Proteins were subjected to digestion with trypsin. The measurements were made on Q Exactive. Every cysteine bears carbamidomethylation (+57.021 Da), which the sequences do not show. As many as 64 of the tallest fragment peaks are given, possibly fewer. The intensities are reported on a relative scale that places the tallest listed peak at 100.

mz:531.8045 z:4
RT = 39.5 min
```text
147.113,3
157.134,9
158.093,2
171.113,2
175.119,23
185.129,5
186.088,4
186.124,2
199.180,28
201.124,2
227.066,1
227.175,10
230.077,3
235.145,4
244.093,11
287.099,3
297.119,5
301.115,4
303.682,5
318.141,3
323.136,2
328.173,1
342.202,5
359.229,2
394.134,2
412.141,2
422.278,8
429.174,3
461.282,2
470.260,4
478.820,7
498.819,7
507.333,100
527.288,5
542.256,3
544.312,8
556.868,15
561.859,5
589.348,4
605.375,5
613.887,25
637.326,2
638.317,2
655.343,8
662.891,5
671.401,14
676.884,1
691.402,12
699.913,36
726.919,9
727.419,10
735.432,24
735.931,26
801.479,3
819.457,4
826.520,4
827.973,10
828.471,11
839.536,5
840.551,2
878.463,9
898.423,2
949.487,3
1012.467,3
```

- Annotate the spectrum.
  507.333 y9++; 699.913 y13++; 199.180 a2; 735.931 y14++ M+1; 613.887 y11++; 735.432 y14++; 175.119 y1; 556.868 y10++; 671.401 y12++; 691.402 y13-NH3++; 828.471 y16++ M+1; 244.093 int DQ; 227.175 b2; 827.973 y16++; 727.419 y14-NH3++ M+1; 726.919 y14-NH3++; 655.343 b6; 422.278 y7++; 478.820 y8++; 498.819 y9-NH3++; 527.288 b5; 662.891 y12-NH3++; 605.375 y11-NH3++; 342.202 b3; 186.088 int QG; 470.260 b4; 826.520 y7-NH3; 819.457 y16-NH3++; 301.115 int DQG; 287.099 int GDN; 429.174 int DQGQ; 230.077 int DN; 1012.467 b10; 638.317 b6-NH3; 461.282 y4; 171.113 int GI; 637.326 b6-H2O; 898.423 b9; 158.093 y1-NH3

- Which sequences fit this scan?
  LLDQGQAGDNVGILLRGTKR (confidence 99%)